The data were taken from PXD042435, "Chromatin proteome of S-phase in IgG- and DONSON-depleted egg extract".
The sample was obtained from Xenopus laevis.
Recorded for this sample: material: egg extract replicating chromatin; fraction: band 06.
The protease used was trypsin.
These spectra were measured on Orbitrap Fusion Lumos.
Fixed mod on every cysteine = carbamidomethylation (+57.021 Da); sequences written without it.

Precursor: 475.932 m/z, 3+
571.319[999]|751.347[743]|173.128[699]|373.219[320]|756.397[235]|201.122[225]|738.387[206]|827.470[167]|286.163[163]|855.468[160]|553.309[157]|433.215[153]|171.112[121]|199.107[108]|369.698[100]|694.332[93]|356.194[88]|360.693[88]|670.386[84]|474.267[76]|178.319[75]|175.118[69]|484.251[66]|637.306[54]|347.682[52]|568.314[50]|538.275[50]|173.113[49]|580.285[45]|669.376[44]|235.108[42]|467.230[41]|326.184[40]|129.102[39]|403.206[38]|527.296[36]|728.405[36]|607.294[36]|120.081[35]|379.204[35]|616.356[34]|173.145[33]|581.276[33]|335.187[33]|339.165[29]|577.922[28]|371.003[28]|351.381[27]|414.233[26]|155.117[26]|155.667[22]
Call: LSRPNTSVPTPTR (confident)
Calculated monoisotopic mass: 1424.7736 Da; Share of listed intensity explained: 66%; Backbone bonds with an ion: 8 of 12; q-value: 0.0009; Protein match: MGC115599 protein (MGC115599, Q4KLR3); Location: 26-38; Organism: Xenopus laevis; Observed mass: 1424.774 Da; Order not fixed by the main ion series: L1-S2, R3-N5, P11-T12
Marked peaks:
571.32,y5
173.13,a2
373.22,y3
756.40,b7
201.12,b2
738.39,b7-18
827.47,a8
286.16,y5^2
855.47,b8
553.31,y5-18
171.11,int. PT-28
199.11,int. PT
369.70,b7-18^2
356.19,y3-17
670.39,y6
474.27,y4
175.12,y1
568.31,b5
326.18,b6-18^2
728.41,a7
335.19,b6^2